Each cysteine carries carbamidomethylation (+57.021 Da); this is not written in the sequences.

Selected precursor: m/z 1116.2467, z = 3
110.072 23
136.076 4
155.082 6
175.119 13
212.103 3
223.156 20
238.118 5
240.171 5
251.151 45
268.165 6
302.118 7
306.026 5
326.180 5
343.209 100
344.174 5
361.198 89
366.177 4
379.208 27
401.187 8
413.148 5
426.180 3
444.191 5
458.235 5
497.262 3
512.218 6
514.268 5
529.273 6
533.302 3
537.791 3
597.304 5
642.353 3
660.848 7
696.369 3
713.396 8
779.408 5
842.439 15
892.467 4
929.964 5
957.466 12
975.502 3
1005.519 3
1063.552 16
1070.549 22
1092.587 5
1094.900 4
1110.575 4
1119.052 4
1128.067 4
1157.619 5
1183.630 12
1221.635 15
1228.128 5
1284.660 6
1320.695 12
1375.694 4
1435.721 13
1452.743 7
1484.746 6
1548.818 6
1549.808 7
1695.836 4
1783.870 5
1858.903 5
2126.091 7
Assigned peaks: 110.072 (immonium H), 136.076 (immonium Y), 155.082 (int(PG)), 175.119 (y1), 223.156 (a2), 251.151 (b2), 268.165 (int(PGI)), 302.118 (int(PGM[+15.9949])), 326.180 (y3-NH3), 343.209 (y3), 361.198 (b3-H2O), 366.177 (int(IDH)), 379.208 (b3), 401.187 (int(PGM[+15.9949]V)), 458.235 (y4), 497.262 (b9 2+), 514.268 (int(PGM[+15.9949]VL)), 529.273 (y5), 537.791 (b10-H2O 2+), 642.353 (y6), 660.848 (y12 2+), 696.369 (y7-NH3), 713.396 (y7), 842.439 (y8), 892.467 (b8), 929.964 (y16 2+), 957.466 (y9), 975.502 (b9-H2O), 1005.519 (b18-NH3 2+), 1063.552 (y19 2+), 1070.549 (y10), 1092.587 (b10), 1110.575 (prec-NH3 3+), 1119.052 (y20-H2O 2+), 1128.067 (y20 2+), 1183.630 (y11), 1221.635 (b11), 1228.128 (y22 2+), 1284.660 (y23 2+), 1320.695 (y12), 1375.694 (b13), 1435.721 (y13), 1484.746 (y27 2+), 1548.818 (y14), 1858.903 (y16), 2126.091 (y19)
Match: HLQPGM[+15.9949]VLTVEPGIYFIDHLLDEALADPAR (high, 99%)
PTMs: oxidation on M6
Elemental formula: C152H236N38O45S
Monoisotopic mass: 3345.7067 Da
Precursor mass error: +3.4 ppm
Backbone bonds with an ion: 22 of 29
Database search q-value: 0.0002
From protein: Xaa-Pro dipeptidase (PEPD, P12955)
Residues: 402-431
Taxon: Homo sapiens
Observed mass: 3345.718 Da
Residues whose order the peaks leave open: H1-L2, P4-V7, P12-G13, Y15-F16, P28-A29

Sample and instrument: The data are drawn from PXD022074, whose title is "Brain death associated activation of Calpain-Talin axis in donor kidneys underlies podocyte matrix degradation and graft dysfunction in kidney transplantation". Species: Homo sapiens. The sample: run type: fraction series; material: kidney cortex biopsy, pooled; fraction: gel slice 13. Cleavage enzyme: trypsin. Acquisition was done on Q Exactive HF.